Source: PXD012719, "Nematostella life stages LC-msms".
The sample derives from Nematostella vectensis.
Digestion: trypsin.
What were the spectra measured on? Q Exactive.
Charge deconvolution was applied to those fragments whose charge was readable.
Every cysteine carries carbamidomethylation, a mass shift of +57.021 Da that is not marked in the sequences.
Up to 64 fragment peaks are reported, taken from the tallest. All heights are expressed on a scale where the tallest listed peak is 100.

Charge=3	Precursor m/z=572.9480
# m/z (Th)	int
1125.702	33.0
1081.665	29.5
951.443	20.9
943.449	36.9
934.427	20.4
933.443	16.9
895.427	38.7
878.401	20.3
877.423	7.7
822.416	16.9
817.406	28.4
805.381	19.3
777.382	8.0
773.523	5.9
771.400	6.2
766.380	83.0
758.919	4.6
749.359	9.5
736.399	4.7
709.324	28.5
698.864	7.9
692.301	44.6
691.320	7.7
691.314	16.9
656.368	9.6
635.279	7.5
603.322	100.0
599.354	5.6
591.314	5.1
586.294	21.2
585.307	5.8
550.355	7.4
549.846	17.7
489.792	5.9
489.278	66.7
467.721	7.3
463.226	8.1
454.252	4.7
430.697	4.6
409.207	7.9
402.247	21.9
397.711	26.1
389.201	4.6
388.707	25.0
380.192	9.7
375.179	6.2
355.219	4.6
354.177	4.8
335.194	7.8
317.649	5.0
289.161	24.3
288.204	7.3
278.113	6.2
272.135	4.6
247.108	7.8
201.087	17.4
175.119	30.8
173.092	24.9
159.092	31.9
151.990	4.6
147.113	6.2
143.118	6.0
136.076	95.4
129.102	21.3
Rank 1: QTLHGDGIEYNSLNR [firm]
Modifications: none; Theoretical neutral mass: 1715.8227 Da; Cleavages seen: 8 of 14; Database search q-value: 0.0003; Order taken from the database: Q1-G7
Ions assigned: 603.322: y5+ | 136.076: imm(Y) | 766.380: y6+ | 489.278: y4+ | 692.301: b7-NH3+ | 895.427: y7+ | 175.119: y1+ | 709.324: b7+ | 289.161: y2+ | 402.247: y3+ | 586.294: y5-NH3+ | 951.443: b9+ | 934.427: b9-NH3+ | 878.401: y7-NH3+ | 805.381: b8-NH3+ | 822.416: b8+ | 691.314: b7-H2O+ | 933.443: b9-H2O+ | 749.359: y6-NH3+ | 463.226: b4-NH3+ | 877.423: y7-H2O+ | 635.279: b6-NH3+ | 467.721: b9-NH3++ | 375.179: y6-NH3++ | 278.113: YN internal | 585.307: y5-H2O+ | 317.649: b6-H2O++ | 272.135: y2-NH3+